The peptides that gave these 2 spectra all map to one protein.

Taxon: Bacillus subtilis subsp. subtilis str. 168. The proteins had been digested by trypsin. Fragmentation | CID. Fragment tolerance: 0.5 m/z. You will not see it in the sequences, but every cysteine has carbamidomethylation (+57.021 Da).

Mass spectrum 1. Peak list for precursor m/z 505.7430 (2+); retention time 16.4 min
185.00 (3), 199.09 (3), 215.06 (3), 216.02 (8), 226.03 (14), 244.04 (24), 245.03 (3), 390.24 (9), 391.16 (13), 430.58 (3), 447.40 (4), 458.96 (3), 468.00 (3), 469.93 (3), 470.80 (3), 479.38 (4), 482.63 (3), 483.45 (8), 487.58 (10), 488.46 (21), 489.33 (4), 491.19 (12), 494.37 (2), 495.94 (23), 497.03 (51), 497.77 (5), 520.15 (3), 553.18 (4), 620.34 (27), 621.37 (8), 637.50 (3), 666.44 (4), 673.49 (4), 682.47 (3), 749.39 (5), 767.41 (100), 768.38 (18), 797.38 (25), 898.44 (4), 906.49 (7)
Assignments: 767.41 y7; 497.03 precursor-H2O++; 620.34 y6; 244.04 b2; 768.38 y7 M+1; 226.03 b2-H2O; 391.16 b3; 491.19 y5; 390.24 y4; 216.02 a2; 749.39 y7-H2O; 520.15 b4
Best candidate: NEFETGSVK (99%)

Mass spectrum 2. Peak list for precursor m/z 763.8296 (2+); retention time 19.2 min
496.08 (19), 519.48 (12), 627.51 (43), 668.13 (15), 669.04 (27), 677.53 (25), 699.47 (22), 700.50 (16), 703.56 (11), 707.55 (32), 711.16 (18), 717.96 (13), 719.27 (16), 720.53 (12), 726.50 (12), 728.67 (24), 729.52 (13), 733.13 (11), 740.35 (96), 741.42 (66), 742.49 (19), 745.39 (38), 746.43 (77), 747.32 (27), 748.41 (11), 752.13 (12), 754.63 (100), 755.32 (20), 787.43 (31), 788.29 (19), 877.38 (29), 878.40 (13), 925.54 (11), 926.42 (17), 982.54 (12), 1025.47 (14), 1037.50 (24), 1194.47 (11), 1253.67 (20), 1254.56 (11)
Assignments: 754.63 precursor-H2O++; 740.35 y6; 627.51 y10++; 707.55 y11++; 787.43 b6; 877.38 y7; 1037.50 y8; 1253.67 y10; 788.29 b6 M+1; 496.08 y4; 878.40 y7 M+1; 519.48 y8++; 1254.56 y10 M+1; 1194.47 b9
Best candidate: ICSECHPFYTGR (99%)

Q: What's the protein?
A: Large ribosomal subunit protein bL31 (rpmE, Q03223).

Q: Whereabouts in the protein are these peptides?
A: NEFETGSVK (20-28), ICSECHPFYTGR (35-46).

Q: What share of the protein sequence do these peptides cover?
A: Out of 66 residues, 21; that is 32%.